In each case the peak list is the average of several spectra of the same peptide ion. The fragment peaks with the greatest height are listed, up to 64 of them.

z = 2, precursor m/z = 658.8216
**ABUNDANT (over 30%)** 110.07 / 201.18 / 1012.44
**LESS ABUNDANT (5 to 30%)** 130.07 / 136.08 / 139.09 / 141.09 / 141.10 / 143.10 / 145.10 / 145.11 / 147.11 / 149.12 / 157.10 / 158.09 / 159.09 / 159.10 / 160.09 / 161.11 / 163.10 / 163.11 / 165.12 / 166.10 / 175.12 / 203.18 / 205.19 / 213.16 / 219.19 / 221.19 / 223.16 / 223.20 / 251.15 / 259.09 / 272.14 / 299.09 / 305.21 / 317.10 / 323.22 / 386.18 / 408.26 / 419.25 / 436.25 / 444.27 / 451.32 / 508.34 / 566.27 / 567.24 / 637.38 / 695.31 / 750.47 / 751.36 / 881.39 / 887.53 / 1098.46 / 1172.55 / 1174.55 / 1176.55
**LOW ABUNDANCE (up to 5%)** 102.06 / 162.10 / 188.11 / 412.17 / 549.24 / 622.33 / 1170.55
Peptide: (itraq8)-MWEYNNR
Assignment confidence: 99%
Mods: an iTRAQ 8-plex tag on the N-terminus
Molecular formula: C51[13C]7H85N16[15N]O16S
Calculated mass: 1315.6286 Da
From protein: Putative acyl-CoA thioester hydrolase YbhC (ybhC, P46130)
Position in protein: 409-415
Species: Escherichia coli
Ion assignments:
E immonium 102.06
Y immonium 136.08
y1-NH3 158.09
W immonium 159.09
y1 175.12
y2-NH3 272.14
intact tag 305.21
y3-NH3 386.18
a1 408.26
b1 436.25
y4-NH3 549.24
y4 566.27
b2 622.33
y5 695.31
b3 751.36
y6 881.39

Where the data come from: Species: Escherichia coli. MS/MS fragmentation: HCD.